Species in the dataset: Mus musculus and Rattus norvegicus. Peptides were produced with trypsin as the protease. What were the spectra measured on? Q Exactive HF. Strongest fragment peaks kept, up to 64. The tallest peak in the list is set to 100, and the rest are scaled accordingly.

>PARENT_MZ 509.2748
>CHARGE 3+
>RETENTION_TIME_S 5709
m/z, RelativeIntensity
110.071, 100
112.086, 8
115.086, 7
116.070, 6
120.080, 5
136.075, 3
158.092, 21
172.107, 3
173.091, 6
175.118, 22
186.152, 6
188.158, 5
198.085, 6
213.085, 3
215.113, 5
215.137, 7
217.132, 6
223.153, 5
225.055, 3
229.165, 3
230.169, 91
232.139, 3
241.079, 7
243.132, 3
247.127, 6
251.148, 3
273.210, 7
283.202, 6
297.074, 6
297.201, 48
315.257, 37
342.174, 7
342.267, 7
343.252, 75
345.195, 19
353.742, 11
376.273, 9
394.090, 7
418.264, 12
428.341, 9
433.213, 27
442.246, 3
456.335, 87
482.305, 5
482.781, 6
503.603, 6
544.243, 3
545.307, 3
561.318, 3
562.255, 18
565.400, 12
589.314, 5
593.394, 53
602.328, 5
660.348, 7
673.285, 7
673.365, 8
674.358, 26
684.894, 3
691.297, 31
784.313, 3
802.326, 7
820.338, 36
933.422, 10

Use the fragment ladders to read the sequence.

The precursor m/z of 509.2748 at charge 3+ translates to a neutral mass of 1524.803 Da.

The y-ion series, read from the C-terminus, with a start of 19.018 (water plus a proton):
y1 175.118: +156.100 = R
y2 232.139: +57.021 = G
y 433.213: +201.074 = a gap that fits N + S (order open)
y 562.255: +129.042 = E
y 691.297: +129.042 = E
y 820.338: +129.041 = E
y 933.422: +113.084 = L/I
What remains between the final y ion and the whole peptide (MH+)? 592.39 = an unread stretch

b fragments, read from the N-terminus, starting with one proton (1.007):
b1 343.252: +342.245 = L/I with the terminal +229.16
b2 456.335: +113.083 = L/I
b3 593.394: +137.059 = H

That gives [TMT6plex]-LLHLEEE[gap 201.074]GR; these steps do not settle the rest. L stands for leucine or isoleucine, which have the same mass.

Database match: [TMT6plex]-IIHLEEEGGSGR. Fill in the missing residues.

- GGS: calculated 201.075, observed 201.074
Whole peptide: calculated 1524.810 Da, measured 1524.803.

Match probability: 0.99
Peak labels: 110.071 imm(H); 112.086 imm(R-NH3); 158.092 y1-NH3; 175.118 y1; 215.113 y2-NH3; 215.137 int(LE-CO); 223.153 int(IH-CO); 230.169 intact tag; 232.139 y2; 243.132 int(LE); 251.148 int(IH); 297.201 b3 2+; 315.257 a1; 343.252 b1; 353.742 b4 2+; 418.264 b5 2+; 428.341 a2; 433.213 y5; 456.335 b2; 482.781 b6 2+; 503.603 prec-NH3 3+; 544.243 y6-H2O; 562.255 y6; 565.400 a3; 593.394 b3; 673.285 y7-H2O; 691.297 y7; 802.326 y8-H2O; 820.338 y8; 933.422 y9